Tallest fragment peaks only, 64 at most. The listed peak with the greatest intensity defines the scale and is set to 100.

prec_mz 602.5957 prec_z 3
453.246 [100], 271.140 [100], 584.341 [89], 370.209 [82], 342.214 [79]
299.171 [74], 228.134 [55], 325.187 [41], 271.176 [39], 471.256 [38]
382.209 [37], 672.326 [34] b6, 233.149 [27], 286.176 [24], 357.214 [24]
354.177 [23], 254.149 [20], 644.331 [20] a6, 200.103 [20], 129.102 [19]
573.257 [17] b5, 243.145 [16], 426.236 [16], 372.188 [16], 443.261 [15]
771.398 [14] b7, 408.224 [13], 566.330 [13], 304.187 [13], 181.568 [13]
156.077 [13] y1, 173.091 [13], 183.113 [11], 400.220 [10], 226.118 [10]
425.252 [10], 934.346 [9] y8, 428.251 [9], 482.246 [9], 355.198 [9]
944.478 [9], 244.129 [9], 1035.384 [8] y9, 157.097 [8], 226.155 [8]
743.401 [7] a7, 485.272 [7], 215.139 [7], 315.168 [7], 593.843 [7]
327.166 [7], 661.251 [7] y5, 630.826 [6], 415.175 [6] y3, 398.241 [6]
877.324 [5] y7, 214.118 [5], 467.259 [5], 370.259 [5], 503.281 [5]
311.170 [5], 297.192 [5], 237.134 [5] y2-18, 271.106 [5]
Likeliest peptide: RQGAC(cam)VVTGSEDMC(cam)VH, highly likely, 90%
Modifications: carbamidomethylation on C5 and carbamidomethylation on C14
Formula: C70H116N24O26S3
Monoisotopic mass: 1804.7655 Da
Error: -0.1 ppm
Backbone bonds with an ion: 8 of 15
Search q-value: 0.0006
Protein: WD repeat-containing protein 13 (WDR13, Q9H1Z4)
Taxon: Homo sapiens
Stretches of unproven order: R1-C5, S10-E11, D12-M13, C14-V15

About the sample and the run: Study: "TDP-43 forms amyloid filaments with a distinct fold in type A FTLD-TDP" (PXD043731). Sample: Homo sapiens. Enzyme: chymotrypsin. MS instrument: Orbitrap Eclipse | fragmentation: HCD.